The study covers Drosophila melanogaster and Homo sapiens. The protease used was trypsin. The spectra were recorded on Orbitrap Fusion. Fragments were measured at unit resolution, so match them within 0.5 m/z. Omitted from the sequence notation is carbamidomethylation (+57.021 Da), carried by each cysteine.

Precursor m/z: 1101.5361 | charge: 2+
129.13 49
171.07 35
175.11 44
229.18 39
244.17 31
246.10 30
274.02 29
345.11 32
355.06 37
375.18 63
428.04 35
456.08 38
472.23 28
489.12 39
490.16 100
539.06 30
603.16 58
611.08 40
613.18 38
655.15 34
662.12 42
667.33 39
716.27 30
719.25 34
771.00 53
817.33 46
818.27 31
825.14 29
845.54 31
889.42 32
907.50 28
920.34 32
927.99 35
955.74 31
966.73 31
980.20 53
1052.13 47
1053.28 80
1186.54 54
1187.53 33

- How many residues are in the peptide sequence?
  A total of 20 residues.

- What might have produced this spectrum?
  1. STEAGDTPAWQQLTLLDEAR	0.99

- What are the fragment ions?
  y1 +R 175.11
y2 +A 246.10
y3 +E 375.18
y4 +D 490.16
y5 +L 603.16
y6 +L 716.27
y7 +T 817.33
y10 +QQL 1186.54
y13^2 +PAW 771.00
y16^2 +GDT 907.50
b7 662.12
y4-H2O 472.23
b2-H2O 171.07
b5-H2O 428.04
y7 isotope 818.27
y10 isotope 1187.53

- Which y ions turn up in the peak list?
  y1, y2, y3, y4, y5, y6, y7, y10, y13 and y16.

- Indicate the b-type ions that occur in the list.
  b7.

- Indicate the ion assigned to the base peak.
  The peak at m/z 490.16 belongs to y4, i.e. the last 4 residues (DEAR), charge 1+.

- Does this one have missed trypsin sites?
  Count: 0.